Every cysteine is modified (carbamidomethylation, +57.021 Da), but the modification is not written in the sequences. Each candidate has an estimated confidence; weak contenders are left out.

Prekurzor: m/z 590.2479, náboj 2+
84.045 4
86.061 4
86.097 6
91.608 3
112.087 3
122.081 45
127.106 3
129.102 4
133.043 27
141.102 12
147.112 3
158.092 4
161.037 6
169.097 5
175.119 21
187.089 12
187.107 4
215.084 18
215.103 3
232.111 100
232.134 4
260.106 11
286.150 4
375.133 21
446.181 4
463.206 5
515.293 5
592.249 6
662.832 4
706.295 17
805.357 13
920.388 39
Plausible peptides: {"CVDVNECQR": 0.99}
Formula: C44H74N16O18S2
Error: +0.3 ppm
Intensity explained: 68%
Cleavages seen: 6 of 8
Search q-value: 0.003
From protein: Fibulin-1 (FBLN1, P23142)
Taxon: Homo sapiens
Peptide ends: one end was not made by the enzyme
Peak assignments:
84.045 4 immonium E-H2O
86.061 4 unknown
86.097 6 unknown
91.608 3 unknown
112.087 3 immonium R-NH3
122.081 45 unknown
127.106 3 unknown
129.102 4 unknown
133.043 27 a(1)
141.102 12 unknown
147.112 3 unknown
158.092 4 y(1)-NH3
161.037 6 unknown
169.097 5 unknown
175.119 21 y(1)
187.089 12 unknown
187.107 4 int VD-CO
215.084 18 unknown
215.103 3 int VD
232.111 100 a(2)
232.134 4 unknown
260.106 11 b(2)
286.150 4 y(2)-NH3
375.133 21 b(3)
446.181 4 y(3)-NH3
463.206 5 y(3)
515.293 5 unknown
592.249 6 y(4)
662.832 4 unknown
706.295 17 y(5)
805.357 13 y(6)
920.388 39 y(7)

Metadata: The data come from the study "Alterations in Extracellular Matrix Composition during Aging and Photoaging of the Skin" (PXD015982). Sample from Homo sapiens. Sample conditions: material: skin, forearm (sun-exposed); extract: insoluble ECM fraction (CNBr digest). Proteolytic enzyme: trypsin. The experiment used LTQ Orbitrap Velos as its mass spectrometer.